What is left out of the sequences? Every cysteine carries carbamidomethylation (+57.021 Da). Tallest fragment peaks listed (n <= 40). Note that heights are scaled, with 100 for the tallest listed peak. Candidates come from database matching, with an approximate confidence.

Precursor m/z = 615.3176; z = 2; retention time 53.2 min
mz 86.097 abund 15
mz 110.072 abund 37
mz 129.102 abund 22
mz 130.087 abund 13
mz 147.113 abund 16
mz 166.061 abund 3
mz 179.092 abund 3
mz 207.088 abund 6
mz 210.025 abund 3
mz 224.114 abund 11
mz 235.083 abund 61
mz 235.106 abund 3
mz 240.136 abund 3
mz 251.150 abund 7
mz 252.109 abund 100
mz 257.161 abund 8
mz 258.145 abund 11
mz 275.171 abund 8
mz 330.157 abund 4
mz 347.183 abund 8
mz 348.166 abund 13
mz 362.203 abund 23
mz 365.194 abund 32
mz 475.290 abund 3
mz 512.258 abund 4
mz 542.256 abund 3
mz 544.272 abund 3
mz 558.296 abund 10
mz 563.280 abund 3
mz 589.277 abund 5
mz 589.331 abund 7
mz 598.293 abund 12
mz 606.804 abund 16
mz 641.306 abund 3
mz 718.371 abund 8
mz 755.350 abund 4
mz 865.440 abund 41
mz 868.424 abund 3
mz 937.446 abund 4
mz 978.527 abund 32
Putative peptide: NHLFENLSQK [confident]
Mods: none
Monoisotopic mass: 1228.6200 Da
Mass error: +0.5 ppm
Explained intensity: 91%
Bonds covered: 9 of 9
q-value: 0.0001
Protein match: L-serine dehydratase (sdaA, P56072)
Protein's organism: Helicobacter pylori
Measured neutral mass: 1228.621 Da
Peak annotations: [(147.113, "y_1"), (275.171, "y_2"), (362.203, "y_3"), (475.290, "y_4"), (589.331, "y_5"), (718.371, "y_6"), (865.440, "y_7"), (978.527, "y_8"), (558.296, "y_9++"), (252.109, "b_2"), (365.194, "b_3"), (512.258, "b_4"), (641.306, "b_5"), (755.350, "b_6"), (868.424, "b_7"), (129.102, "y_1-H2O"), (130.087, "y_1-NH3"), (257.161, "y_2-H2O"), (258.145, "y_2-NH3"), (235.083, "b_2-NH3"), (347.183, "b_3-H2O"), (348.166, "b_3-NH3"), (937.446, "b_8-H2O"), (224.114, "a_2"), (606.804, "parent-NH3++"), (251.150, "internal HL"), (86.097, "immonium L/I"), (110.072, "immonium H")]

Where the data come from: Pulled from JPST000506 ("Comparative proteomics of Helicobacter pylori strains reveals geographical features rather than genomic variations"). Sample details: organism: Helicobacter pylori. The digest was prepared with trypsin.